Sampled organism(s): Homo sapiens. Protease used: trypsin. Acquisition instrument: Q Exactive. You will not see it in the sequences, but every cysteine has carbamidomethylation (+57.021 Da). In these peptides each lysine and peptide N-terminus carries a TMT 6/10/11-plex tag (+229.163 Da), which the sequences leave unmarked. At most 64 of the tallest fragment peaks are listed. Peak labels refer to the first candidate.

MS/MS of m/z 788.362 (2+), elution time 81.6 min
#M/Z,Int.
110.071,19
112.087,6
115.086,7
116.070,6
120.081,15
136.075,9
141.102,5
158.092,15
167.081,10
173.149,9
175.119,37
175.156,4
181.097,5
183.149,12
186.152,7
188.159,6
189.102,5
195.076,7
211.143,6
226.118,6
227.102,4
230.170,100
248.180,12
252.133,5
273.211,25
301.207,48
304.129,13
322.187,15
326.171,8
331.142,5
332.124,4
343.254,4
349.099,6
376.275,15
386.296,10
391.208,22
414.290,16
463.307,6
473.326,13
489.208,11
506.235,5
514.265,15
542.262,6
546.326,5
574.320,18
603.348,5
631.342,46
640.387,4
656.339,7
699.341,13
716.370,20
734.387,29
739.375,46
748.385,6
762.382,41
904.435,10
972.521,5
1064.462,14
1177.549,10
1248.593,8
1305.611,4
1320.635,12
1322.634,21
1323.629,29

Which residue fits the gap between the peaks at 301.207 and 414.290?
Observed 113.083, residue mass 113.084, matched to leucine or isoleucine (L/I).

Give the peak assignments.
y1 +R at 175.119 | y2 +F at 322.187 | b1 +A at 301.207 | b2 +I at 414.290 | b3 +C at 574.320 | b4 +G at 631.342 | b5 +M at 762.382 | b7 +PL at 972.521 | y1-NH3 at 158.092 | y3-H3PO4 at 391.208 | y4-H3PO4 at 506.235 | y6-H3PO4 at 716.370 | y8-H3PO4 at 904.435 | y9-H3PO4 at 1064.462 | y10-H3PO4 at 1177.549 | a1 at 273.211 | a2 at 386.296 | a3 at 546.326 | a4 at 603.348 | a5 at 734.387 | precursor-H3PO4++ at 739.375 | int. PL-CO at 183.149 | int. PL at 211.143 | int. PLD at 326.171 | int. ICG at 331.142 | int. CGM at 349.099 | imm(R-NH3) at 112.087 | imm(F) at 120.081 | whole tag at 230.170

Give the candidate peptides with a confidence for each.
AICGMPLDS(ph)FR
Estimated probability: 99%

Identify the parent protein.
Sodium-dependent phosphate transporter 1 (SLC20A1, Q8WUM9), residues 424 to 434.

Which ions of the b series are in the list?
b1, b2, b3, b4, b5 and b7.

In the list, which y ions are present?
y1 and y2.

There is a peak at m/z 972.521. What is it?
The ion observed at m/z 972.521 is b7. It represents the first 7 residues (AICGMPL), charge 1+.